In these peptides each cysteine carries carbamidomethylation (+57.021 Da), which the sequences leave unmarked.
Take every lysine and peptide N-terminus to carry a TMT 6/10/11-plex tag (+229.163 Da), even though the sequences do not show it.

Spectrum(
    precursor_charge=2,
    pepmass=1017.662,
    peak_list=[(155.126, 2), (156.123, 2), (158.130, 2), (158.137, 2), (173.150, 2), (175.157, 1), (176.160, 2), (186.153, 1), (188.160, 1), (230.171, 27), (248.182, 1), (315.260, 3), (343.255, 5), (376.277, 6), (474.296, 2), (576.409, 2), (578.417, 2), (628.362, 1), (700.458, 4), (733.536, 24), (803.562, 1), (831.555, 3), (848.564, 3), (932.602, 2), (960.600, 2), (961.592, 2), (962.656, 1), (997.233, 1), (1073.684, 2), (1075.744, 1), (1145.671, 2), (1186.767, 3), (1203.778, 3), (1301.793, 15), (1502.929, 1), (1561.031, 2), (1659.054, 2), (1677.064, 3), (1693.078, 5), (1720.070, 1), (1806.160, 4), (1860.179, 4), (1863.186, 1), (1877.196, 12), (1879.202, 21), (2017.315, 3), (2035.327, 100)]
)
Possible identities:
  LMKEILDKK (prob. 0.99)
Matched intensity: 36%; Bonds covered: 8 of 8; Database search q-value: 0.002; Observed mass: 2033.309 Da
Fragment ions:
376.28,y1
733.54,y2
848.56,y3
1203.78,y6
1561.03,y7
343.26,b1
474.30,b2
831.56,b3
960.60,b4
1073.68,b5
1186.77,b6
1301.79,b7
1659.05,b8
315.26,a1
803.56,a3
932.60,a4
230.17,tag ion

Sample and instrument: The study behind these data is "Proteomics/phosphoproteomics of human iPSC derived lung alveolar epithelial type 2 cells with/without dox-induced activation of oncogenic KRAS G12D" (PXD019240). Biological source: Homo sapiens. Sample conditions: strain: iPSC line with NKX2-1 GFP and SFTPC tdTomato reporters; material: iPSC-derived alveolar epithelial type 2 cells; genotype: doxycycline-inducible KRAS G12D in AAVS1; extract: whole proteome; tmt mix: doxycycline vs vehicle. Cleavage enzyme: trypsin. Acquisition was done on Q Exactive HF-X. Multiply charged fragments may be listed at their singly charged m/z, since the data were charge-deconvoluted.